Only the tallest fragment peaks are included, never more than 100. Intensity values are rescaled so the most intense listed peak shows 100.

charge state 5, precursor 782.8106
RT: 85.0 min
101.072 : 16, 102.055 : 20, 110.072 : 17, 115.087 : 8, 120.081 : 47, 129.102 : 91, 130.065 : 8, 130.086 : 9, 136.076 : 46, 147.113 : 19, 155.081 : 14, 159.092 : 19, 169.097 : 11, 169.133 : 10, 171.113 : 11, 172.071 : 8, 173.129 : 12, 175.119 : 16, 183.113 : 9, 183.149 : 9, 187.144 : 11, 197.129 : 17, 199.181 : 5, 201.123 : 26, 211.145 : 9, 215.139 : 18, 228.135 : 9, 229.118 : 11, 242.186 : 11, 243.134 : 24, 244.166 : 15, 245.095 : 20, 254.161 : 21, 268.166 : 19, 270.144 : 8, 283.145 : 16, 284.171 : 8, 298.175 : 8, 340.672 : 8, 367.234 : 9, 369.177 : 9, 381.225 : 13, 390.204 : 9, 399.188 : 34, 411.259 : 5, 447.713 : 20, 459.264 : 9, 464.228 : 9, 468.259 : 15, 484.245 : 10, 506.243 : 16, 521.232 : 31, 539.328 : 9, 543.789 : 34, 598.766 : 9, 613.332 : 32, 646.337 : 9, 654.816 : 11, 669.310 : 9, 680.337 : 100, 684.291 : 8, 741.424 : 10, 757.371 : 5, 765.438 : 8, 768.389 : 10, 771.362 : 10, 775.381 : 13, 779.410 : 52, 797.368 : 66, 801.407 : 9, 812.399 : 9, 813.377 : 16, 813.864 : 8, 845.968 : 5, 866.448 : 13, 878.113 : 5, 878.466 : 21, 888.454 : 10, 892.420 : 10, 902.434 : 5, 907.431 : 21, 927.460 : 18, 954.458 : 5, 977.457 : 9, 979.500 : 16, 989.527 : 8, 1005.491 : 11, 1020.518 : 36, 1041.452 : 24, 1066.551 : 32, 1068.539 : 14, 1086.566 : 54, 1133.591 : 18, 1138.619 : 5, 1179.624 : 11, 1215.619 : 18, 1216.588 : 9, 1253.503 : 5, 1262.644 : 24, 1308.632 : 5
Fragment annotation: 147.113 [y1+ +K]; 284.171 [y2+ +H]; 381.225 [y3+ +P]; 468.259 [y4+ +S]; 680.337 [y6+ +PD]; 340.672 [y6++]; 779.410 [y7+ +V]; 390.204 [y7++]; 878.466 [y8+ +V]; 1066.551 [y10+ +ST]; 1179.624 [y11+ +I]; 254.161 [b2+ +RP]; 506.243 [b4+ +HD]; 669.310 [b5+ +Y]; 797.368 [b6+ +Q]; 399.188 [b6++]; 447.713 [b7++ +P]; 1041.452 [b8+ +M[Oxidation]]; 521.232 [b8++]; 1308.632 [b11+ +PGI]; 654.816 [b11++]; 813.377 [b14++ +TDT]; 878.113 [b25+++]; 129.102 [y1-H2O+]; 130.086 [y1-NH3+]; 283.145 [y5-H2O++]; 977.457 [b8-CH4SO+]; 268.166 [int PGI]; 270.144 [int TPA]; 367.234 [int PAVV]; 101.072 [imm(Q)]; 110.072 [imm(H)]; 136.076 [imm(Y)]
Top candidate: RPHDYQPM[Oxidation]PGITDTPAIKPAVVSSGVISTVVPDSPHK, probability 99%
Mods: oxidation on M8
Monoisotopic mass: 3909.0095 Da
Precursor error: +1.8 ppm
Bonds covered: 18 of 36
Protein: Splicing factor U2AF 50 kDa subunit (U2af50, Q24562)
Location: 172-208
Observed mass: 3909.017 Da
Order taken from the database: R1-P2, H3-D4, P9-I11, T12-T14, P15-G25, S28-T29, P32-D33

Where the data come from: The sample was taken from Drosophila melanogaster. Proteins were digested with trypsin. MS instrument: Q Exactive | fragmentation: HCD.